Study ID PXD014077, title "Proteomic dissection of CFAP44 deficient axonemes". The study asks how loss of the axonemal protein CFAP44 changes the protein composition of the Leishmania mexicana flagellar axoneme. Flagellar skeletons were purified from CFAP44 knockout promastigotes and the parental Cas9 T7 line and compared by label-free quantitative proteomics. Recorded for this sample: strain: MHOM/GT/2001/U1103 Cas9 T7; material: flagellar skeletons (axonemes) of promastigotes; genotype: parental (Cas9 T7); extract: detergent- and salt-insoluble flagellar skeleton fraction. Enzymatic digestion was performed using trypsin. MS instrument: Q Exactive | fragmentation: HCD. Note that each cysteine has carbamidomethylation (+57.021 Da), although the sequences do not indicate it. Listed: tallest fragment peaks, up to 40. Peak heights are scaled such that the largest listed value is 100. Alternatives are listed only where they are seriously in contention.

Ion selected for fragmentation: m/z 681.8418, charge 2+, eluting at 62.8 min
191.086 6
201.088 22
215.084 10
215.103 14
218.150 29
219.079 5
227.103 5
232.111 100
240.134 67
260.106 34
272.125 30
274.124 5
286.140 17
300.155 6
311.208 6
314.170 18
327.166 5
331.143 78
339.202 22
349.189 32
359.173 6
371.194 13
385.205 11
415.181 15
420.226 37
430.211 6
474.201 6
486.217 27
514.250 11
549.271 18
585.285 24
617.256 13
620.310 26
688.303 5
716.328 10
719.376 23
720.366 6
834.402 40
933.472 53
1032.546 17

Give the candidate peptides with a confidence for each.
1. GLCVVDVAEAMAK | 99%

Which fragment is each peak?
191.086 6 none
201.088 22 internal AE
215.084 10 none
215.103 14 internal VD
218.150 29 y2
219.079 5 none
227.103 5 none
232.111 100 internal CV-CO
240.134 67 none
260.106 34 internal CV
272.125 30 internal AEA
274.124 5 internal LC
286.140 17 internal DVA
300.155 6 internal VAE
311.208 6 none
314.170 18 internal VVD
327.166 5 none
331.143 78 b3
339.202 22 none
349.189 32 y3
359.173 6 internal CVV
371.194 13 internal VAEA
385.205 11 none
415.181 15 internal DVAE
420.226 37 y4
430.211 6 b4
474.201 6 internal CVVD
486.217 27 none
514.250 11 none
549.271 18 y5
585.285 24 none
617.256 13 none
620.310 26 y6
688.303 5 none
716.328 10 none
719.376 23 y7
720.366 6 none
834.402 40 y8
933.472 53 y9
1032.546 17 y10

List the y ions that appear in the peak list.
y2, y3, y4, y5, y6, y7, y8, y9 and y10.

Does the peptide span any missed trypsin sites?
None present.

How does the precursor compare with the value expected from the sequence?
Theory gives m/z 681.8414; the error is then +0.5 ppm.

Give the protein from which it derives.
Farnesyl pyrophosphate synthase (LMXM_22_1360, E9AVW8), residues 52 to 64.